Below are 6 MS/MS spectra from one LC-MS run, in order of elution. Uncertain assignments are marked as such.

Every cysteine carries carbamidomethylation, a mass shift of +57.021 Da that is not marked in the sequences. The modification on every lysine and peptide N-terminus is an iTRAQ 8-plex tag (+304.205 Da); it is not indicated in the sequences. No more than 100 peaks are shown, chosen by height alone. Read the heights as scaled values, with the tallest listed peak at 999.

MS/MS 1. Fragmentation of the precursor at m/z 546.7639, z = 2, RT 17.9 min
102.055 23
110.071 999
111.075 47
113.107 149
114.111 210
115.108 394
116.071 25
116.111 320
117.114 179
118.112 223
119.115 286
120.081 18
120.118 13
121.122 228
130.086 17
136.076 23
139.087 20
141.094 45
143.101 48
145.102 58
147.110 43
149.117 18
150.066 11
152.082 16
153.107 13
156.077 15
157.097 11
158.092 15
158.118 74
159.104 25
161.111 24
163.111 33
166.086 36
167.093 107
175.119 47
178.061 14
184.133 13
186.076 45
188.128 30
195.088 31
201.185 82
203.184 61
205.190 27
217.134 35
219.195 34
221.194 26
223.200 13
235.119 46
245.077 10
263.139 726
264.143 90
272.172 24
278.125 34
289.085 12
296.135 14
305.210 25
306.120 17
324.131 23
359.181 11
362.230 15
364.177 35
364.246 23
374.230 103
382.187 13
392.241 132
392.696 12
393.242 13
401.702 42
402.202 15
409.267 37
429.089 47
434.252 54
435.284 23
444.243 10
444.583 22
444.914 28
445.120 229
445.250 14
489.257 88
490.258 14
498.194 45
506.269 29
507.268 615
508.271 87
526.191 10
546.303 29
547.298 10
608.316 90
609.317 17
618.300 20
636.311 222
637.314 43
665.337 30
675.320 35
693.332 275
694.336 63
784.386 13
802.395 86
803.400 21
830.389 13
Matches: no reliable match

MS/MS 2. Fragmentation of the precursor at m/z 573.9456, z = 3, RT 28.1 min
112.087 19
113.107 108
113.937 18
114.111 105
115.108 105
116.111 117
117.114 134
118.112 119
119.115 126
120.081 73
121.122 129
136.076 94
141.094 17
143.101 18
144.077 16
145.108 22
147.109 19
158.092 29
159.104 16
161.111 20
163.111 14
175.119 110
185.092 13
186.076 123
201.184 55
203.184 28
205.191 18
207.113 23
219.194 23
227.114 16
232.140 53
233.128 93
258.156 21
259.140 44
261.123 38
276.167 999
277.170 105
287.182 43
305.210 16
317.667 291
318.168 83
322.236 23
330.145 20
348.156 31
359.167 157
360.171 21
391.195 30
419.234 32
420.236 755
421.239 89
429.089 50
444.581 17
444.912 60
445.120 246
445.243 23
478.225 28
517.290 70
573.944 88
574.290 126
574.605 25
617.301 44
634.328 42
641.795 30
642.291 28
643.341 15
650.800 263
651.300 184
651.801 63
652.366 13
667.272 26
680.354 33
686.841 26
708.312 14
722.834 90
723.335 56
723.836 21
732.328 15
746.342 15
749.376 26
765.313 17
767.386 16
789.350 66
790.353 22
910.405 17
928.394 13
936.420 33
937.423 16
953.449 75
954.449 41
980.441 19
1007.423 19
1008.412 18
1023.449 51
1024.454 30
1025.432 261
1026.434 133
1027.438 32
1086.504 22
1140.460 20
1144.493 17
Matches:
1. DPYSFGDSRDTR, probability 98%
Fragment annotation:
112.087: immonium R-NH3
113.107: tag reporter
114.111: tag reporter
115.108: tag reporter
116.111: tag reporter
117.114: tag reporter
118.112: tag reporter
119.115: tag reporter
121.122: tag reporter
136.076: immonium Y
158.092: y1-NH3
175.119: y1
233.128: internal PY-CO
258.156: y2-H2O
259.140: y2-NH3
261.123: internal PY
276.167: y2
277.170: y2 iso1
305.210: whole tag
317.667: y5^2
318.168: y5^2 iso1
330.145: internal PYS-H2O
348.156: internal PYS
359.167: internal DSR
360.171: internal DSR iso1
391.195: y3
420.236: b1
421.239: b1 iso1
517.290: b2
573.944: prec^3
617.301: y5-NH3
634.328: y5
641.795: y11-H2O^2
642.291: y11-H2O^2 iso1
650.800: y11^2
651.300: y11^2 iso1
651.801: y11^2 iso2
652.366: a3
667.272: internal PYSFGD
680.354: b3
722.834: b10^2
723.335: b10^2 iso1
723.836: b10^2 iso2
732.328: y6-NH3
767.386: b4
789.350: y7-NH3
790.353: y7-NH3 iso1
936.420: y8-NH3
937.423: y8-NH3 iso1
953.449: y8
954.449: y8 iso1
1023.449: y9-NH3
1024.454: y9-NH3 iso1
1086.504: b7

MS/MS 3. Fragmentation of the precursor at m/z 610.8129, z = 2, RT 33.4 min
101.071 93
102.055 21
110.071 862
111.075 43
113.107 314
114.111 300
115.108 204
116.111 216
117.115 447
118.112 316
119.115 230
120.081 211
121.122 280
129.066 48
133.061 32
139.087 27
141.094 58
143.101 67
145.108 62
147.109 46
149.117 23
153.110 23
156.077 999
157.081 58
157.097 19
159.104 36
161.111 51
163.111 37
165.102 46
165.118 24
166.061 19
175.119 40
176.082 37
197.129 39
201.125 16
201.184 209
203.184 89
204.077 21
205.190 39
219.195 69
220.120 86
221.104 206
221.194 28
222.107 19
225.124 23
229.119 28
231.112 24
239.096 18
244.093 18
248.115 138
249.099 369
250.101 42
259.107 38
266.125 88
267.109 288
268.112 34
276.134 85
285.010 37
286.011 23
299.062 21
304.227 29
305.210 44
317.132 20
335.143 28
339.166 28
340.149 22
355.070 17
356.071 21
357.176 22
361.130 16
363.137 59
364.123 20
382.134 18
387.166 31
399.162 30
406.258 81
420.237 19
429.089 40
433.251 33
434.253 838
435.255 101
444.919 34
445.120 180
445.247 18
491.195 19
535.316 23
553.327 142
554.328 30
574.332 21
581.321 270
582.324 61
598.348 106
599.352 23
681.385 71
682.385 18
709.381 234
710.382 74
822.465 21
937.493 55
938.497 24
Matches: no peptide assigned

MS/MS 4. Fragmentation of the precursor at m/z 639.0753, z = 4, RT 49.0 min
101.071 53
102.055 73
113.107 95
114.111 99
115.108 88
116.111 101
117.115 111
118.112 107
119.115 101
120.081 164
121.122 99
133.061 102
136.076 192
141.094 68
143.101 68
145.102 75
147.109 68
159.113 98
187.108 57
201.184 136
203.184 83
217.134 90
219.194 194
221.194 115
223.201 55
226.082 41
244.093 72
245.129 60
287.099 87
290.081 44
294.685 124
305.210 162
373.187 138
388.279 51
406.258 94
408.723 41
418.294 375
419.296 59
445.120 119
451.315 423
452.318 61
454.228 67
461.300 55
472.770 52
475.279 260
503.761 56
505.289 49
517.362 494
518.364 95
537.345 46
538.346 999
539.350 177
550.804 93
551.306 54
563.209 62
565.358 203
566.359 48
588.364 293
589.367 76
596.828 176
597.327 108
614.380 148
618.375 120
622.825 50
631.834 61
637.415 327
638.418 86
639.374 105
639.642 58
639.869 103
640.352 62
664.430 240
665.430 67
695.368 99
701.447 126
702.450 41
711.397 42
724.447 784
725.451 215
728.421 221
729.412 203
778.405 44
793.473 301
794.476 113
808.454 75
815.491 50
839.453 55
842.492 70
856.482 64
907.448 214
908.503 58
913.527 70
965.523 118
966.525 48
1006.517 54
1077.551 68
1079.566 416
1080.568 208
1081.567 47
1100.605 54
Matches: unknown

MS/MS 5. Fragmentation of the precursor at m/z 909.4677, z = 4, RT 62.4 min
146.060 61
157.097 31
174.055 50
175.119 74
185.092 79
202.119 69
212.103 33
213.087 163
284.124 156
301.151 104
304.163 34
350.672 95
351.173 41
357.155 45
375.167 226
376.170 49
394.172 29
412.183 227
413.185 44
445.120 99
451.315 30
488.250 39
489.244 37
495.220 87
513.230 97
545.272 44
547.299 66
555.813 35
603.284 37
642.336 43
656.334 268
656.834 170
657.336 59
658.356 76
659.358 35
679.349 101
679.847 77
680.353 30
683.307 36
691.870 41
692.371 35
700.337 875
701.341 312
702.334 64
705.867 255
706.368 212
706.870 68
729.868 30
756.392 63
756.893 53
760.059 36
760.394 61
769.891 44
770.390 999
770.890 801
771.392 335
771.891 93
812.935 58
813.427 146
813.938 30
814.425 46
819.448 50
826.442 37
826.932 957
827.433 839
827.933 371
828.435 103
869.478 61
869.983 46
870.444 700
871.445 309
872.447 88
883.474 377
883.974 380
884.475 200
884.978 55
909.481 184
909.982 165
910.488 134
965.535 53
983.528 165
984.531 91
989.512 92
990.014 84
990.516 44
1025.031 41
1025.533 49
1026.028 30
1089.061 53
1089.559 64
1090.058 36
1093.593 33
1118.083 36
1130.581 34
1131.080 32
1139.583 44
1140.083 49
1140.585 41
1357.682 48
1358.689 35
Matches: no confident match

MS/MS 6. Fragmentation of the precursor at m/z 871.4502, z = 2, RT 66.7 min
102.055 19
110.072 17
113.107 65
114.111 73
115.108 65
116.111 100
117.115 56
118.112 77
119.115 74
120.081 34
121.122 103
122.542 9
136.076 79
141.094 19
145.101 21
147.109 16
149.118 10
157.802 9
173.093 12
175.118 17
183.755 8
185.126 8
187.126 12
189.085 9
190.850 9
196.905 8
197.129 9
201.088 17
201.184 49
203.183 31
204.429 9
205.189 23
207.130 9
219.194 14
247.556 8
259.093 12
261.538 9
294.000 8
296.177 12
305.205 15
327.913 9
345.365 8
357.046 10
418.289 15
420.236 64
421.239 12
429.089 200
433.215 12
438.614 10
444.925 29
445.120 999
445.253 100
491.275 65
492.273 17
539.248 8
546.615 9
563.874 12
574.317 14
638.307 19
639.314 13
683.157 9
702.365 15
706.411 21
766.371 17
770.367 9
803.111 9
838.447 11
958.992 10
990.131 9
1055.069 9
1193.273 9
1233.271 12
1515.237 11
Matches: no reliable match

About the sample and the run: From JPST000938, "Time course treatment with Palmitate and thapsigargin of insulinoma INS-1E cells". This one is from Rattus rattus. The sample: material: INS-1E insulinoma cells; strain: INS-1E. The peptides come from proteins digested with trypsin. Instrument and fragmentation method: LTQ Orbitrap Velos, HCD.